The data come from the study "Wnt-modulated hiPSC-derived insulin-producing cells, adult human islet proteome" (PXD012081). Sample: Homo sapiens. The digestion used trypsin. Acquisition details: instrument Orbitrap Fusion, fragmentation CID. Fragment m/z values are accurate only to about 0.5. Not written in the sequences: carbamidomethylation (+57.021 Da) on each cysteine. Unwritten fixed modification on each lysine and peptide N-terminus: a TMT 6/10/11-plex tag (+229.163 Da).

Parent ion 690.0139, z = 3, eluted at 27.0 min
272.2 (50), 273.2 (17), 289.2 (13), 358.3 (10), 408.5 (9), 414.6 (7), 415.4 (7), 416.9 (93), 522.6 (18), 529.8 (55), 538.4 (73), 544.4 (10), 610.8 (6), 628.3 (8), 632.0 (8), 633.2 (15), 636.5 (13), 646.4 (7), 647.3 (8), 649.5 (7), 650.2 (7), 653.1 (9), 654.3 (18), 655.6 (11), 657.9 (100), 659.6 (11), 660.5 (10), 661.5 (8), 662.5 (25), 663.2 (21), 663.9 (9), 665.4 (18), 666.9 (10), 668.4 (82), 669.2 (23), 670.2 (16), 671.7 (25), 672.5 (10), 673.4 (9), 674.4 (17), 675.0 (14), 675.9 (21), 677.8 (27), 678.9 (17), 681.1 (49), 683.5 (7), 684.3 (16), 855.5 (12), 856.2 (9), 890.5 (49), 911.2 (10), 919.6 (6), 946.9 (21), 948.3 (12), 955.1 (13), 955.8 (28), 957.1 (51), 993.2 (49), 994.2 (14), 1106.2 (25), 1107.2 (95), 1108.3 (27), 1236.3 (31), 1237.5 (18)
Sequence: QFQMNDQDGKENR
Confidence: probable
Also possible: -
Modified residues: only the fixed ones; Theoretical neutral mass: 2067.0209 Da; Protein match: Protein PRRC2B (PRRC2B, Q5JSZ5); Species: Homo sapiens
Annotated peaks:
| m/z | ion |
|---|---|
| 289.2 | y(2) |
| 358.3 | b(1) |
| 416.9 | y(5)^2 |
| 538.4 | y(7)^2 |
| 633.2 | b(3) |
| 647.3 | b(9)^2 |
| 653.1 | y(9)^2 |
| 684.3 | prec-H2O^3 |
| 856.2 | y(12)^2 |
| 890.5 | b(11)^2 |
| 1236.3 | b(8) |
| 1237.5 | b(8) isotope |